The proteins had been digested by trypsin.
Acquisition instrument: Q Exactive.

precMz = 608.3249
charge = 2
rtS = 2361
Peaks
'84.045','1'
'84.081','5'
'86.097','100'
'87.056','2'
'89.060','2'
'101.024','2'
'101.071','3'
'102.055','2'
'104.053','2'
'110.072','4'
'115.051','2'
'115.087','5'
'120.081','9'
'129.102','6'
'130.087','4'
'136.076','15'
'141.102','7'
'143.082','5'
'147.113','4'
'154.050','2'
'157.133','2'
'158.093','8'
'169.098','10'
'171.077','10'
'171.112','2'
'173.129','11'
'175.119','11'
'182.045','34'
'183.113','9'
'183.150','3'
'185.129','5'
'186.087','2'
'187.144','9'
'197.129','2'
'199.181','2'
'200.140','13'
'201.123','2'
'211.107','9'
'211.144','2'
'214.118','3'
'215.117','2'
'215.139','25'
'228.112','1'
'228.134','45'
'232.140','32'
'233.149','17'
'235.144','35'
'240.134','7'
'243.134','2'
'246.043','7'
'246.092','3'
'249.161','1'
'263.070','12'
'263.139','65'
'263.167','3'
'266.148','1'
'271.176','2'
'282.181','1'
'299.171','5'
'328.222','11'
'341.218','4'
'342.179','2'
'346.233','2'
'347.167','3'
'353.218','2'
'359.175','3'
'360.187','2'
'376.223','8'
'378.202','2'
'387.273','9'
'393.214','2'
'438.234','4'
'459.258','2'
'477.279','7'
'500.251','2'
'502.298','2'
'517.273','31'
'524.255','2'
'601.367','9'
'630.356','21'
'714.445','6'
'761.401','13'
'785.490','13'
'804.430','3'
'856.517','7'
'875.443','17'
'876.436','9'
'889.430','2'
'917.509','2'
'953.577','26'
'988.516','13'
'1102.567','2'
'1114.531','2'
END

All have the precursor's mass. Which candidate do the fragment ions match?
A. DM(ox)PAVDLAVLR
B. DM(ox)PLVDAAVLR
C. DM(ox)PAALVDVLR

The answer is C. Matched b and y ions by option: 6 for A, 5 for B and 9 for C.

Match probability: 0.98
Annotation: 86.097: Imm-L/I, 953.577: y9, 785.490: y7, 263.070: b2, 175.119: y1, 387.273: y3, 601.367: y5, 158.093: y1-NH3, 240.134: int(PAA), 856.517: y8, 714.445: y6, 353.218: int(PAAL), 502.298: y4, 271.176: y2-NH3, 104.053: Imm-M
Probably mixed in: INLNMIGLDGR (2+), giving 228.134: b2, 232.140: y2, 341.218: b3, 347.167: y3, 517.273: y5, 630.356: y6, 761.401: y7, 875.443: y8, 1102.567: y10